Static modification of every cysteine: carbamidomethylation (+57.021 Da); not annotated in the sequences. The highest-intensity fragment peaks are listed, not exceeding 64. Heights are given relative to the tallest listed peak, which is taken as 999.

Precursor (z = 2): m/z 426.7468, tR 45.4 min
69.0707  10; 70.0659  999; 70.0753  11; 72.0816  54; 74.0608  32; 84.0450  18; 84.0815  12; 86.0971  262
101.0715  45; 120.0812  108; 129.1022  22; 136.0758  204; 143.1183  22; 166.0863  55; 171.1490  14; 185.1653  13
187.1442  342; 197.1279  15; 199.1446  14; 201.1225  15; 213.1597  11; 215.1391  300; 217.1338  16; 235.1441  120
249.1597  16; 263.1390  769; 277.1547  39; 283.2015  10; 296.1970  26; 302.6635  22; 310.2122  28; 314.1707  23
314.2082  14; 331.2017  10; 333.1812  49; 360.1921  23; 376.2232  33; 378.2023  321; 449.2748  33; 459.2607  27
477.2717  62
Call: TLYVIPF
Conf.: 0.95
Mods: none
Monoisotopic mass: 851.4793 Da
Mass error: -0.3 ppm
Intensity explained: 89%
Observed mass: 851.479 Da
Specificity: one end was not made by the enzyme
Order not fixed by the main ion series: T1-L2
Ions assigned: 70.0659 imm P, 263.1390 y2, 187.1442 a2, 378.2023 b3, 215.1391 b2, 86.0971 imm L/I, 136.0758 imm Y, 120.0812 imm F, 477.2717 b4, 166.0863 y1, 72.0816 imm V, 277.1547 int LY, 449.2748 a4, 376.2232 y3, 74.0608 a1, 310.2122 int VIP, 459.2607 b4-H2O, 360.1921 b3-H2O, 249.1597 int LY-CO, 197.1279 b2-H2O, 185.1653 int VI-CO, 213.1597 int VI

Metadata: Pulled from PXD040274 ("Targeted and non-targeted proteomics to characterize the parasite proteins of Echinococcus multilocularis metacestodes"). organism=Echinococcus multilocularis. Recorded for this sample: material: metacestode vesicle tissue; method: nanoLC C18, Q Exactive, data-dependent label-free. Digestion: trypsin. Ion dissociation was performed by HCD.